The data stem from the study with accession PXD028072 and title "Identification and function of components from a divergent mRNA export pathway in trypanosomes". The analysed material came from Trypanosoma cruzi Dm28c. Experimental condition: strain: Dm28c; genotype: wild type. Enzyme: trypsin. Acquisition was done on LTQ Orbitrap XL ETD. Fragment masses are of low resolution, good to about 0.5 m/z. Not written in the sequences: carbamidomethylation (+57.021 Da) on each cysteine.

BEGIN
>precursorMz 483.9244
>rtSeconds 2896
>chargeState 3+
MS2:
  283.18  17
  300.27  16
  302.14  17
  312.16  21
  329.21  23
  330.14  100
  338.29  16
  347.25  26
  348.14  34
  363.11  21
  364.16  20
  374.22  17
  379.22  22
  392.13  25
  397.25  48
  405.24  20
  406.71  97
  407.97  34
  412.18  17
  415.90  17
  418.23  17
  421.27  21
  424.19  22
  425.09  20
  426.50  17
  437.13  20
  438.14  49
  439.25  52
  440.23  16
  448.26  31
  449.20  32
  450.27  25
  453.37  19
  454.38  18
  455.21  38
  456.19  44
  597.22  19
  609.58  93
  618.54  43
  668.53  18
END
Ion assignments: 405.24 -> y3 +TER, 618.54 -> y11^2, 312.16 -> b3 +ITP, 597.22 -> b6 +SVV, 668.53 -> b7 +A
Interpretation: ITPSVVAFTETER (prob. 90%)
PTMs: none | Matched intensity: 10% | Bonds covered: 5 of 12 | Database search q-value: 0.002 | Taxon: Trypanosoma cruzi | Neutral mass: 1448.751 Da